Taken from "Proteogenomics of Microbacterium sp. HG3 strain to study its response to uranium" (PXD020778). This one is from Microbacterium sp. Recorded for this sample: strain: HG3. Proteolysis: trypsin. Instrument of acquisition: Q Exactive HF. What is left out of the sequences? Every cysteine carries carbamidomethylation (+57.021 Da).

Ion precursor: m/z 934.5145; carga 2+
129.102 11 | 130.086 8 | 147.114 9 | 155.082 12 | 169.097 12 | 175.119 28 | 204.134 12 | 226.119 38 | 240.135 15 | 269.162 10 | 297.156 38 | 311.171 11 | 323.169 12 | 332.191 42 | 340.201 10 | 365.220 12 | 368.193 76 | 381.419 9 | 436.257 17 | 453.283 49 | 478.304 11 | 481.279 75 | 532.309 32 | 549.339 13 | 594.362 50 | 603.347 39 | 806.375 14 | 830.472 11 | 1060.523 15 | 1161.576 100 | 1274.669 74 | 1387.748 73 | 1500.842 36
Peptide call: GPAAAILLTDDQVASLGAGK
Match probability: 99%
Alternative assignments: none
Modifications: none
Calculated mass: 1867.0051 Da
Share of listed intensity explained: 88%
Residues whose order the peaks leave open: G1-P2, Q12-V13, S15-L16, G17-A18
Annotated peaks: 129.102 = y1-H2O, 130.086 = y1-NH3, 147.114 = y1, 155.082 = b2, 169.097 = internal PA, 204.134 = y2, 226.119 = b3, 240.135 = internal PAA, 269.162 = a4, 297.156 = b4, 311.171 = internal PAAA, 332.191 = y4, 340.201 = a5, 368.193 = b5, 453.283 = a6, 481.279 = b6, 532.309 = y6, 594.362 = b7, 603.347 = y7, 830.472 = y9, 1060.523 = y11, 1161.576 = y12, 1274.669 = y13, 1387.748 = y14, 1500.842 = y15